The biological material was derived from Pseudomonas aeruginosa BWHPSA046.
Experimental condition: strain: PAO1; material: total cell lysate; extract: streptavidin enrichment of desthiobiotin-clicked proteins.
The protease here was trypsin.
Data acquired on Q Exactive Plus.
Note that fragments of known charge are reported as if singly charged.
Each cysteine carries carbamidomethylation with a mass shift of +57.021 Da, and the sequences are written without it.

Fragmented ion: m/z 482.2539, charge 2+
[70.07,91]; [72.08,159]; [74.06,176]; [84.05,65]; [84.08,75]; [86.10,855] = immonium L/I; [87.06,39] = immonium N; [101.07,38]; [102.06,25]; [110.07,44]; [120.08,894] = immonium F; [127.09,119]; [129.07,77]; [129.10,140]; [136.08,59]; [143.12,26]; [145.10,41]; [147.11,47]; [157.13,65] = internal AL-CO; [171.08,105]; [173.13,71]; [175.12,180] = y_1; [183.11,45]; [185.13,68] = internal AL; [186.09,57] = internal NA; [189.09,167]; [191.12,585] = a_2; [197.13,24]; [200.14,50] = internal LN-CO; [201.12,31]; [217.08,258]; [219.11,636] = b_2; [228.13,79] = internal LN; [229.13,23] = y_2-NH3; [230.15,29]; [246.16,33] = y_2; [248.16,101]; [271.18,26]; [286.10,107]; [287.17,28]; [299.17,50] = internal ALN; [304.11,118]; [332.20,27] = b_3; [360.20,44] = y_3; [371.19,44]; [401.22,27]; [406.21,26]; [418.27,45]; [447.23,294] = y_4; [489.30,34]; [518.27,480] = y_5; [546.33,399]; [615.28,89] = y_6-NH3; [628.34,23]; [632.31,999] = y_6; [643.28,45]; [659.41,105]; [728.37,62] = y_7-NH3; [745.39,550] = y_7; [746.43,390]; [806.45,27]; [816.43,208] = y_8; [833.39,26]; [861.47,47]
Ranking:
1) FALNASNAR (prob. 99%)
Modifications: none | Theoretical neutral mass: 962.4934 Da | Precursor mass error: -0.1 ppm | Cleavages seen: 8 of 8 | Source protein: Malate synthase G (glcB, Q9I636) | Protein's organism: Pseudomonas aeruginosa | Neutral mass: 962.493 Da